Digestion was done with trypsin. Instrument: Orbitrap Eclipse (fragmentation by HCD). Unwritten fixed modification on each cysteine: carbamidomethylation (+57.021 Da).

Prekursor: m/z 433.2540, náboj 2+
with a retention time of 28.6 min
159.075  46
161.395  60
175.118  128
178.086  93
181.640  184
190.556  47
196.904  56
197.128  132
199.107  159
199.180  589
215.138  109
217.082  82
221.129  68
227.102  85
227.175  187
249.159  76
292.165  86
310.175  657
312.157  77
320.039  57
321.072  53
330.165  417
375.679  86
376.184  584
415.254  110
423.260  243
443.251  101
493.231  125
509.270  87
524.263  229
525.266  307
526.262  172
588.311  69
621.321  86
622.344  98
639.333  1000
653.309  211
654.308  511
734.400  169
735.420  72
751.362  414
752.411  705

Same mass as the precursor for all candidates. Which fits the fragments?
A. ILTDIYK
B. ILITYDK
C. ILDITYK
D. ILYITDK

Answer: A, ILTDIYK.

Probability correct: 90%
Identified fragments:
ion	m/z
y2	310.18
y3	423.26
y5	639.33
y6	752.41
b2	227.18
b4	443.25
y2-H2O	292.17
y5-H2O	621.32
y6-H2O	734.40
a2	199.18
a4	415.25
int(LT-H2O)	197.13
int(LT)	215.14
int(TD)	217.08
int(LTD-H2O)	312.16
int(LTD)	330.17
int(TDIY)	493.23